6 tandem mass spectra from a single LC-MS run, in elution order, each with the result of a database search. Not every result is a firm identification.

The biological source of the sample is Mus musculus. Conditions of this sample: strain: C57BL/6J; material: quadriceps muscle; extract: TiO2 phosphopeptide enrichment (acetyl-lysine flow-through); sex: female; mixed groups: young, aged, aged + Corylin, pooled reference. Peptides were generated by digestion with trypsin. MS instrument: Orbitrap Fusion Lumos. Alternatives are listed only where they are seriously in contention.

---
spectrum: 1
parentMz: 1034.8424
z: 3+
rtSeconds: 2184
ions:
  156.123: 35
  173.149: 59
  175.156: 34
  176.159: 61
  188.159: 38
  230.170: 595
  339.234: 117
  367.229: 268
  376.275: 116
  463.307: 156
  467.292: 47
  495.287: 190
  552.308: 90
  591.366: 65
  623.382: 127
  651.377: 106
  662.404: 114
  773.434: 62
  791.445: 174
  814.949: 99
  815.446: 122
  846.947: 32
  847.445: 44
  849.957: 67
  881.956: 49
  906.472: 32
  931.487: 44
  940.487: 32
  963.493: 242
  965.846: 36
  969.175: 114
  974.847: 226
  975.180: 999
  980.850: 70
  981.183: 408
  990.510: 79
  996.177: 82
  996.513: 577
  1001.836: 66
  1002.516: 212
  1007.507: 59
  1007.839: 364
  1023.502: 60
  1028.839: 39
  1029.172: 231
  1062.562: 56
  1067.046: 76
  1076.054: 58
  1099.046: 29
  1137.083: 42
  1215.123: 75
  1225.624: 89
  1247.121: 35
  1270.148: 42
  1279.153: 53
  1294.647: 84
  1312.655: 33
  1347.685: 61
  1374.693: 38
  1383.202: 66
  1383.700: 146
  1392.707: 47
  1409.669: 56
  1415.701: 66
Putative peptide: [+229.1629]-HQGVMVGMGQK[+229.1629]DC[+47.9847]YVGDEAQSK[+229.1629] [75%]; else anything else [25%]
Explained peaks:
cleaved tag 230.170
a1 339.234
b1 367.229
y1 376.275
y2 463.307
a2 467.292
b2 495.287
b3 552.308
y3 591.366
a4 623.382
b4 651.377
y4 662.404
y5-H2O 773.434
y5 791.445
y6 906.472
y7 963.493
prec-H2O+++ 1028.839
prec-NH3+++ 1029.172
y8 1062.562
y9 1225.624

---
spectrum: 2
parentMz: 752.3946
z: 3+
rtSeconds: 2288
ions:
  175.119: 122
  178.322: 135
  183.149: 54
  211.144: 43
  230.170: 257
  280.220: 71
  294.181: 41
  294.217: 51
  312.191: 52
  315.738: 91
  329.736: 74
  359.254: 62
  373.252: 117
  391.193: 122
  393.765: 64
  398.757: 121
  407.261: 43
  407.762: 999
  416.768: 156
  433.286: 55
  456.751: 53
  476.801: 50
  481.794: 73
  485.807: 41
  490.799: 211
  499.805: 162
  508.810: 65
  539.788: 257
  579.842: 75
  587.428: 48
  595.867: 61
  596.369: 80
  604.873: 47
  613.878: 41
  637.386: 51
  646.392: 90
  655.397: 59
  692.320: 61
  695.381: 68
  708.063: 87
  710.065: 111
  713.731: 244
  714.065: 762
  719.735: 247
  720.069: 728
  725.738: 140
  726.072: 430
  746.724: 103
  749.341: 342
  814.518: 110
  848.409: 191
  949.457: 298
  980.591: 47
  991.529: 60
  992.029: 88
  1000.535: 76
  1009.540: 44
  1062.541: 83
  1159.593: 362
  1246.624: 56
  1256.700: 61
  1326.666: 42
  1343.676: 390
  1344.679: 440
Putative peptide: [+229.1629]-K[+229.1629]ASS[+79.9663]PSPLTVGTAESQR via the M+1 peak [35%]; else anything else [65%]
Explained peaks:
y1 175.119
cleaved tag 230.170
internal-PLT-H2O 294.181
b1++ 294.217
internal-PLT 312.191
b2++ 329.736
b3++ 373.252
b4-H3PO4++ 407.762
b4++ 456.751
b6-H3PO4++ 499.805
b6-H2O++ 539.788
b1 587.428
b8-H3PO4++ 604.873
b9-H3PO4++ 655.397
b9-H2O++ 695.381
b4-H3PO4 814.518
b5-H2O 991.529
b5 1009.540

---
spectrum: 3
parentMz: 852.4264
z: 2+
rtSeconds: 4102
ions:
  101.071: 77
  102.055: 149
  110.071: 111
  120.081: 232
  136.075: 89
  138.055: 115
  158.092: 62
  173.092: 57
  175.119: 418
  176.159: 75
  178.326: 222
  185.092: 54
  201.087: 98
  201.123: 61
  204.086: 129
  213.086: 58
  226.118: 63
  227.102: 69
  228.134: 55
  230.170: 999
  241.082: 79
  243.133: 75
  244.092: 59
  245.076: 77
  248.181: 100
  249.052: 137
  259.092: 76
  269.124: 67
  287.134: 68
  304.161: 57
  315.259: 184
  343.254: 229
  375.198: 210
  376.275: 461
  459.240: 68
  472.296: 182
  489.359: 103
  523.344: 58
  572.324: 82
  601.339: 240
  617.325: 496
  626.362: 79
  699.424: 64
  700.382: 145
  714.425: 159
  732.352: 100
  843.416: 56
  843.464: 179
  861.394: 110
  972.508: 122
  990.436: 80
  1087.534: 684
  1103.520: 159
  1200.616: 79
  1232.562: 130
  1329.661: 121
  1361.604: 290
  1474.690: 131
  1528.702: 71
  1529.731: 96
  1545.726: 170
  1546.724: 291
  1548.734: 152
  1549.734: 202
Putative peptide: [+229.1629]-IEELEEDIEAER [75%]; else anything else [25%]
Explained peaks:
Imm-E 102.055
y1-NH3 158.092
internal-EA-CO 173.092
y1 175.119
internal-EA 201.087
cleaved tag 230.170
internal-EE-H2O 241.082
internal-EL 243.133
internal-ED 245.076
internal-EE 259.092
y2-NH3 287.134
y2 304.161
a1 315.259
b1 343.254
y3 375.198
b2 472.296
b3 601.339
y5 617.325
b4 714.425
y6 732.352
prec-H2O++ 843.416
b5 843.464
y7 861.394
b6 972.508
y8 990.436
b7 1087.534
y9 1103.520
b8 1200.616
y10 1232.562
b9 1329.661
y11 1361.604
b11 1529.731

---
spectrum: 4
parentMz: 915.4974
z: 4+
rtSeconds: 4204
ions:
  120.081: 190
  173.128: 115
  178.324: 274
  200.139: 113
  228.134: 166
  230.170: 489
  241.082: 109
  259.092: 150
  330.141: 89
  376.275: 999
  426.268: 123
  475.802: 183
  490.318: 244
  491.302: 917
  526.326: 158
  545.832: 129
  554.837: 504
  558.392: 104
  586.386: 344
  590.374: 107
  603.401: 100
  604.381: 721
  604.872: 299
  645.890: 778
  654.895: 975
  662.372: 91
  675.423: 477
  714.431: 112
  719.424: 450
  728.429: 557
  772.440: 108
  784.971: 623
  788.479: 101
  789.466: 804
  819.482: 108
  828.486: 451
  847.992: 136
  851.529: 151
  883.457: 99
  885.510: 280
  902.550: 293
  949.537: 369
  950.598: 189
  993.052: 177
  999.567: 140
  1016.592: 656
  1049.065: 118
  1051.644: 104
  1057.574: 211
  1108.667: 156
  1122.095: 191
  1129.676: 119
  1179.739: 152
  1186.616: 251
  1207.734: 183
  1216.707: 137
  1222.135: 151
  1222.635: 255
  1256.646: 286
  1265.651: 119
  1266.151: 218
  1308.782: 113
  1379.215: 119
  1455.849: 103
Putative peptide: [+229.1629]-RTVPPAVTGVTFLSGGQSEEEASINLNAIN[+0.9840]K[+229.1629] [98%]
Explained peaks:
Imm-F 120.081
internal-IN-CO 200.139
internal-IN 228.134
cleaved tag 230.170
internal-EE-H2O 241.082
internal-EE 259.092
internal-SGGQ 330.141
y1 376.275
b6++ 426.268
b7++ 475.802
y2 491.302
b8++ 526.326
b9-H2O++ 545.832
b9++ 554.837
a3 558.392
b3 586.386
y3 604.381
b11-H2O++ 645.890
b11++ 654.895
y4 675.423
b12-H2O++ 719.424
b12++ 728.429
y5-NH3 772.440
b13++ 784.971
y5 789.466
b14-H2O++ 819.482
b14++ 828.486
b15-H2O++ 847.992
b6 851.529
b16++ 885.510
y6 902.550
b17++ 949.537
b7 950.598
b18++ 993.052
y7-NH3 999.567
y7 1016.592
b19-NH3++ 1049.065
b8 1051.644
b19++ 1057.574
b9 1108.667
b20++ 1122.095
y8 1129.676
a10 1179.739
b21++ 1186.616
b10 1207.734
y9 1216.707
b22++ 1222.135
b22++ M+1 1222.635
b23-H2O++ 1256.646
b23++ 1265.651
b23++ M+1 1266.151
b11 1308.782
b25++ 1379.215
b12 1455.849

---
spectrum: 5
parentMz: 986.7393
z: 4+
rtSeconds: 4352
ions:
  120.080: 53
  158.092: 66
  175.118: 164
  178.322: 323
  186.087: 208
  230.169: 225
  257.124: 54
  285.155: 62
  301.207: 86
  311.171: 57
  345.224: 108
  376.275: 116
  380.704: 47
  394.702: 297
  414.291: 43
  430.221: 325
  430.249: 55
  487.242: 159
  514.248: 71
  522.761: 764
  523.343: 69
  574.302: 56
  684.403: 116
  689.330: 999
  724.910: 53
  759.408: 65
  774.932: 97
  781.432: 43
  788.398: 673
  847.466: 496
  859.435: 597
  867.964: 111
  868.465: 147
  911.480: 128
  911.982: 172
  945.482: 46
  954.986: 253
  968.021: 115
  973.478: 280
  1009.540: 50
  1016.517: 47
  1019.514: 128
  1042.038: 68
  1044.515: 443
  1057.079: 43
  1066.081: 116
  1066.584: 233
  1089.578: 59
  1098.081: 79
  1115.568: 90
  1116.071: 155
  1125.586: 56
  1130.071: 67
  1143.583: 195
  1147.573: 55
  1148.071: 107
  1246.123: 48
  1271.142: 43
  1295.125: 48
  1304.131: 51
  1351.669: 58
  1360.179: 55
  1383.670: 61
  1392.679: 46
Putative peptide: [+229.1629]-AEGSDVANAVLDGADC[+45.9877]IMLSGETAK[+229.1629]GDYPLEAVR via the M+2 peak [99%]
Explained peaks:
y1-NH3 158.092
y1 175.118
internal-AN 186.087
cleaved tag 230.169
internal-ANA 257.124
internal-VAN 285.155
b1 301.207
y3 345.224
b2 430.249
b4 574.302
y6 684.403
b5 689.330
y12++ 774.932
b6 788.398
y7 847.466
b7 859.435
y14++ 867.964
y14++ M+1 868.465
y15++ 911.480
y15++ M+1 911.982
a8 945.482
y16++ 968.021
b8 973.478
a9 1016.517
y9 1019.514
b9 1044.515
b10 1143.583

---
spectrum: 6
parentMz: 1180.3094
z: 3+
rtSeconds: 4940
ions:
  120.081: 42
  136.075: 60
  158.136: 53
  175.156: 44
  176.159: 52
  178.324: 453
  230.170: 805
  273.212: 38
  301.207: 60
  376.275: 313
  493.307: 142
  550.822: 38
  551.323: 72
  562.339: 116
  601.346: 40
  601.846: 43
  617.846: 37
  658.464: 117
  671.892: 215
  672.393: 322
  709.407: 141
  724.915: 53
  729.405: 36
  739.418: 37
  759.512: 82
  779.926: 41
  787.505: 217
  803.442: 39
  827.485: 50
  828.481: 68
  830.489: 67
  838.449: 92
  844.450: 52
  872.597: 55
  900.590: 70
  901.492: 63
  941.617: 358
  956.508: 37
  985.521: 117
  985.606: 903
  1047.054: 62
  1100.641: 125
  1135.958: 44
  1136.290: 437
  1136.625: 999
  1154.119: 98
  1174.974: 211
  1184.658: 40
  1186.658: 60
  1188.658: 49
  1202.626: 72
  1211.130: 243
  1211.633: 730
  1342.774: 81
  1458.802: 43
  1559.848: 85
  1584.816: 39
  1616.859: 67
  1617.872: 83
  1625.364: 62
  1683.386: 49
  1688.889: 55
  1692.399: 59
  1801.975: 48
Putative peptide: [+229.1629]-AK[+229.1629]ELW[+31.9898]DTLYQLETDK[+229.1629]FEFGEK[+229.1629] [85%]; else anything else [15%]
Explained peaks:
Imm-F 120.081
Imm-Y 136.075
cleaved tag 230.170
a1 273.212
b1 301.207
y1 376.275
b5-H2O++ 550.822
b5-NH3++ 551.323
y3 562.339
b2 658.464
y7++ 671.892
y7++ M+1 672.393
y4 709.407
y8++ 729.405
a3 759.512
y9++ 779.926
b3 787.505
y5 838.449
y10++ 844.450
a4 872.597
b4 900.590
y12-NH3++ 956.508
y6 985.521
b5-H2O 1100.641
y16-NH3++ 1202.626
y16++ 1211.130
y7 1342.774